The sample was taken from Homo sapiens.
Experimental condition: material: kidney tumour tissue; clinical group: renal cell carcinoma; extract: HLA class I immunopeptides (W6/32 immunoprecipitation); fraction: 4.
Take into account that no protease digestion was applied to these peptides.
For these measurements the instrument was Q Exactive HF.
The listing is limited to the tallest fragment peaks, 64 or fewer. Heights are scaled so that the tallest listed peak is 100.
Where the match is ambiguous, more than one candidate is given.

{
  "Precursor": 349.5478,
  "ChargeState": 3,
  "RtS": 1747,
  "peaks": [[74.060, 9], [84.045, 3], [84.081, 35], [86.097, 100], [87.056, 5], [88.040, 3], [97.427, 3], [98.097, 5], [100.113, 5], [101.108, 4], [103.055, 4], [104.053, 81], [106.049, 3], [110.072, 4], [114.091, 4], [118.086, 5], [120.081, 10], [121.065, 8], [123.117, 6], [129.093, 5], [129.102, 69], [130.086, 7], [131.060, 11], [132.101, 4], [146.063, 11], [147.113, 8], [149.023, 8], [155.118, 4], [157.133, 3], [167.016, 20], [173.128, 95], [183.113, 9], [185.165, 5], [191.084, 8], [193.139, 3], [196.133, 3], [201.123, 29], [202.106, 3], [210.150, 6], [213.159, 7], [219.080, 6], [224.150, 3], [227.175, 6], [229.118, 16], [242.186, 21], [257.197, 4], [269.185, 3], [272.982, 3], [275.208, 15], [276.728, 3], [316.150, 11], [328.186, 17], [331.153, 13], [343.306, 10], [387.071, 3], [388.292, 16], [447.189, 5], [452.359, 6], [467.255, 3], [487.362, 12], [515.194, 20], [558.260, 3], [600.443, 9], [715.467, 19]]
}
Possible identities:
  MSLDIVLKK | 99%
PTMs: none | Molecular formula: C47H87N11O13S | Precursor mass error: +1.0 ppm | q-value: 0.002 | Stretches of unproven order: M1-S2
Fragment annotation: 74.060 [y(1)++] | 84.081 [immonium K-NH3] | 86.097 [immonium L/I] | 88.040 [immonium D] | 101.108 [immonium K] | 104.053 [immonium M] | 129.102 [y(1)-H2O] | 130.086 [y(1)-NH3] | 147.113 [y(1)] | 191.084 [a(2)] | 219.080 [b(2)] | 257.197 [y(2)-H2O] | 275.208 [y(2)] | 316.150 [internal-SLD] | 328.186 [internal-DIV] | 388.292 [y(3)] | 447.189 [b(4)] | 487.362 [y(4)] | 600.443 [y(5)] | 715.467 [y(6)]